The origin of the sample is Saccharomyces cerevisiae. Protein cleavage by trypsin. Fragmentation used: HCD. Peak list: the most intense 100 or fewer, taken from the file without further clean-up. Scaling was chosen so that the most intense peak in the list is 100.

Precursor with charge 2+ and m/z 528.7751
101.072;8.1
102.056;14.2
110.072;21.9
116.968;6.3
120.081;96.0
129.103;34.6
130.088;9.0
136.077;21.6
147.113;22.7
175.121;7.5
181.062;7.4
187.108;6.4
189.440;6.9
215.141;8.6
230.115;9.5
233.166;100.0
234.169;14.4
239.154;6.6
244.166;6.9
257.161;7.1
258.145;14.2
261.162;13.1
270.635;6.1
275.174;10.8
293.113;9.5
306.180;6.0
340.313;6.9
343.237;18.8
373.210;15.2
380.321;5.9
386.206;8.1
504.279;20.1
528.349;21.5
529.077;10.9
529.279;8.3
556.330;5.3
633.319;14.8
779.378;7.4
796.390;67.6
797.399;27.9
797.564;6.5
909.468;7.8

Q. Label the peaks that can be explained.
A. y1+ 147.113; y2+ 275.174; y4+ 504.279; y5+ 633.319; y6+ 796.390; y7+ 909.468; b2+ 261.162; y1-H2O+ 129.103; y1-NH3+ 130.088; y2-H2O+ 257.161; y2-NH3+ 258.145; y3-NH3+ 386.206; a2+ 233.166; internal-TQ 230.115; internal-YE 293.113; Q immonium 101.072; E immonium 102.056; F immonium 120.081; Y immonium 136.077; a2+ isotope 234.169; y6+ isotope 797.399

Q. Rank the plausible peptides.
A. FIYETQQK
Match confidence: 99%